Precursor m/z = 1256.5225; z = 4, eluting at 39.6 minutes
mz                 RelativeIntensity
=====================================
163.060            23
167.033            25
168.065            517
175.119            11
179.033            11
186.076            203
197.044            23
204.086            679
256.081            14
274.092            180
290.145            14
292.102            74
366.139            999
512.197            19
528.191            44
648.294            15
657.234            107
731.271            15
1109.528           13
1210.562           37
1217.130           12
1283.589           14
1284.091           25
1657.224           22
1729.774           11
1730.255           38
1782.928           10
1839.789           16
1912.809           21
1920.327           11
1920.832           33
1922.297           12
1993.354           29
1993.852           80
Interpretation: none found
Measured neutral mass: 5022.061 Da

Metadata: Digestion of the proteins employed trypsin. The peptide ions were fragmented by HCD.